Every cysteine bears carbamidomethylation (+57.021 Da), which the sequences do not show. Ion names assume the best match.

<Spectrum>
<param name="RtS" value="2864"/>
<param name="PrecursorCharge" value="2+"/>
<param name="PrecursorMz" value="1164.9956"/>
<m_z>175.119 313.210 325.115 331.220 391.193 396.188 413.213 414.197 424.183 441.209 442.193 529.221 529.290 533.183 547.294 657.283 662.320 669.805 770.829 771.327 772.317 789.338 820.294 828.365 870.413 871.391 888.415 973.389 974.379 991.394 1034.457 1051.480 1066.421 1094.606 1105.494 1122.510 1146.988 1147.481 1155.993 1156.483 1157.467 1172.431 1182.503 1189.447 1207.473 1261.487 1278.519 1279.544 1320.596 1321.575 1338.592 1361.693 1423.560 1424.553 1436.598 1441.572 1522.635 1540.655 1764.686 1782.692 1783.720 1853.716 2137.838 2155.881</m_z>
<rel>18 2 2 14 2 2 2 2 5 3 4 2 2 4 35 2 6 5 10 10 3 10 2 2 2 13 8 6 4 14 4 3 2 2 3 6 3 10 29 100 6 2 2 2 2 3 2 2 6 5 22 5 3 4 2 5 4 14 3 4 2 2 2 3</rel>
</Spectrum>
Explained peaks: 175.119 -> y1 +R | 331.220 -> y2 +R | 547.294 -> y4 +SE | 662.320 -> y5 +D | 888.415 -> y7 +PE | 1051.480 -> y8 +Y | 1122.510 -> y9 +A | 1338.592 -> y11 +SE | 669.805 -> y11^2 | 1540.655 -> y13 +SD | 770.829 -> y13^2 | 1783.720 -> y15 +QD | 789.338 -> b8 | 991.394 -> b10 +SD | 1207.473 -> b12 +SE | 1278.519 -> b13 +A | 1441.572 -> b14 +Y | 1782.692 -> b17 +PED | 313.210 -> y2-H2O | 870.413 -> y7-H2O | 871.391 -> y7-NH3 | 1034.457 -> y8-NH3 | 1105.494 -> y9-NH3 | 1321.575 -> y11-NH3 | 1436.598 -> y12-NH3 | 1522.635 -> y13-H2O | 441.209 -> b5-H2O | 442.193 -> b5-NH3 | 529.221 -> b6-NH3 | 657.283 -> b7-NH3 | 771.327 -> b8-H2O | 772.317 -> b8-NH3 | 973.389 -> b10-H2O | 1261.487 -> b13-NH3 | 1423.560 -> b14-H2O | 1424.553 -> b14-NH3 | 1764.686 -> b17-H2O | 2137.838 -> b20-NH3 | 1155.993 -> precursor-H2O^2 | 1156.483 -> precursor-NH3^2
Candidate peptides:
#1 QGSSVSQDSDSEAYPEDSERR (99%)
Mods: none
Molecular formula: C91H141N29O43
Calculated monoisotopic mass: 2327.9738 Da
Matched intensity: 84%
Backbone bonds with an ion: 10 of 20
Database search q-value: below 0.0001
Source protein: Filaggrin (FLG, P20930)
Residues: 3859-3879
Neutral mass: 2327.977 Da
Residues whose order the peaks leave open: Q1-S6, Q7-D8, S9-D10, S11-E12, P15-E16, S18-E19

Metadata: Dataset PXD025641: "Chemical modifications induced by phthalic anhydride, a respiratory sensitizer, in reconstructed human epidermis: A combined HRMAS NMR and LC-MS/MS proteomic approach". Derived from Homo sapiens. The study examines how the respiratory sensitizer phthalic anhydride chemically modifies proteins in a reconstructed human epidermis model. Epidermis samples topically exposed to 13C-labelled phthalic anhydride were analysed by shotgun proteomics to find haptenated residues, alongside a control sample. Experimental condition: material: reconstructed human epidermis; treatment: phthalic anhydride (13C). Digestion of the proteins employed trypsin. Data were collected on Q Exactive HF.